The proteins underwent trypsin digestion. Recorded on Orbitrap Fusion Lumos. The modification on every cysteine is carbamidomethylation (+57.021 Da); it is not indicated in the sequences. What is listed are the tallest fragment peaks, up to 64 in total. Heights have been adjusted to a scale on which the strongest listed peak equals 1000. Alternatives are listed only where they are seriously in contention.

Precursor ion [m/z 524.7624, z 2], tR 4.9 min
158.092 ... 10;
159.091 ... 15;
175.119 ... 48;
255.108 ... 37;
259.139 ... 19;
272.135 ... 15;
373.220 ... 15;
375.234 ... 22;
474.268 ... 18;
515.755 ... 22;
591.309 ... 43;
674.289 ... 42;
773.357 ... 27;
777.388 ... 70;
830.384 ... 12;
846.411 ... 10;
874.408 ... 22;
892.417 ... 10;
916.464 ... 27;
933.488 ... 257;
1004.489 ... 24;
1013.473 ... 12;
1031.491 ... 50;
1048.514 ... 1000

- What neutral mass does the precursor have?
  Multiplying (m/z − 1.00728) by 2 gives a neutral mass of 1047.510 Da.

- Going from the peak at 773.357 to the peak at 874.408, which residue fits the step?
  The two peaks differ by 101.051; this matches threonine (T), residue mass 101.048.

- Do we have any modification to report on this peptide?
  Nope.

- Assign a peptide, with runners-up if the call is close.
  1. DRWSEVTR, probability 0.99

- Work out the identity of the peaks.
  158.092 y1-NH3; 159.091 Imm-W; 175.119 y1; 255.108 b2-NH3; 259.139 y2-NH3; 272.135 b2; 375.234 y3; 515.755 prec-H2O^2; 591.309 y5; 674.289 b5; 773.357 b6; 777.388 y6; 846.411 a7; 874.408 b7; 916.464 y7-NH3; 933.488 y7; 1048.514 prec